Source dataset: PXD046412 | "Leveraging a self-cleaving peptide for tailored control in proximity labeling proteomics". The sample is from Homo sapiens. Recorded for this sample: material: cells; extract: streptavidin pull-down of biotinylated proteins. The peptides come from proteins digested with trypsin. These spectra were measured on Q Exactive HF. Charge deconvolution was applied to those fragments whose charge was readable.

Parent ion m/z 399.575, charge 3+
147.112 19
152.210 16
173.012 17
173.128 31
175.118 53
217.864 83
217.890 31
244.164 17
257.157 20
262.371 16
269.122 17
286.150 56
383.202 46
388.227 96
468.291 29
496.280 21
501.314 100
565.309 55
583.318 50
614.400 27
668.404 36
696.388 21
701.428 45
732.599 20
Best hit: REPLSLINVR [high, 99%]
Chemical formula: C52H93N17O15; Theoretical neutral mass: 1195.7037 Da; Taxon: Homo sapiens; Precursor neutral mass: 1195.703 Da
Assignments:
175.118	y1
388.227	y3
501.314	y4
614.400	y5
701.428	y6
286.150	b2
383.202	b3
496.280	b4
583.318	b5
257.157	y2-NH3
269.122	b2-NH3
565.309	b5-H2O
468.291	a4